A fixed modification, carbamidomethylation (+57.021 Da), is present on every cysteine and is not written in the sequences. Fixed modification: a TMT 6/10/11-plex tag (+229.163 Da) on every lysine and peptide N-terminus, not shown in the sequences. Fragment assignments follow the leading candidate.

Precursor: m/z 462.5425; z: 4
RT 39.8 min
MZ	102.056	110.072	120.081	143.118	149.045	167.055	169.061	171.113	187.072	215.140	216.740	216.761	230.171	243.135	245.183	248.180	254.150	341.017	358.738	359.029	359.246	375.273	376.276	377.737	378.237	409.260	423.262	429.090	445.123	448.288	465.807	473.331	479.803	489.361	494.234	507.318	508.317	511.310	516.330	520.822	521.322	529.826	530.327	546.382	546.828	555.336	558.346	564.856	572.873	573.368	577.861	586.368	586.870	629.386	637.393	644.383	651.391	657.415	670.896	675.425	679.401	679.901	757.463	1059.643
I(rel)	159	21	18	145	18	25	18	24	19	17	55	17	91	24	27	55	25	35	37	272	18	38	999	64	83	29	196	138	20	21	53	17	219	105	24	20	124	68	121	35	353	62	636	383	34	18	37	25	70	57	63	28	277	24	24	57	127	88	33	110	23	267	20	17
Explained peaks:
immonium E 102.06
int. GI-CO 143.12
int. EG-H2O 169.06
int. GI 171.11
int. EG 187.07
int. LT 215.14
whole tag 230.17
int. EL 243.14
y2++ 245.18
b2++ 358.74
y1-NH3 359.25
y1 376.28
b3++ 423.26
b4++ 479.80
y2 489.36
b5-H2O++ 521.32
b5++ 530.33
y3 546.38
b6-H2O++ 577.86
b6++ 586.87
b7++ 651.39
y4-H2O 657.42
b8-H2O++ 670.90
y4 675.43
b8++ 679.90
b5 1059.64
Top hit: KEELTLEGIK (0.99)
Mods: only the fixed ones; Formula: C75[13C]12H150N15[15N]3O24; Calculated mass: 1846.1384 Da; Matched intensity: 70%; Bonds covered: 8 of 9; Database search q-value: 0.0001; Protein: Eukaryotic initiation factor 4A-II (Eif4a2, Q5RKI1); Location: 239-248; Protein's organism: Rattus norvegicus; Observed mass: 1846.141 Da; Order not fixed by the main ion series: K1-E2

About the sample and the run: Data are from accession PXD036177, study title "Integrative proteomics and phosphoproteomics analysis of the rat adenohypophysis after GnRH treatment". Origin (species): Rattus norvegicus. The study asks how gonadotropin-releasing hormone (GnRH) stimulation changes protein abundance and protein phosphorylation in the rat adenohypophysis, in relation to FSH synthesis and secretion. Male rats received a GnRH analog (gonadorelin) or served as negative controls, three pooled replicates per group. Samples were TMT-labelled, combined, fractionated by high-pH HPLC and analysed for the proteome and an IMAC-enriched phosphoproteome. Sample conditions: material: adenohypophysis; multiplexed conditions: negative control and GnRH (gonadorelin) treated. The digestion used trypsin. Fragmentation: HCD; instrument: Q Exactive HF.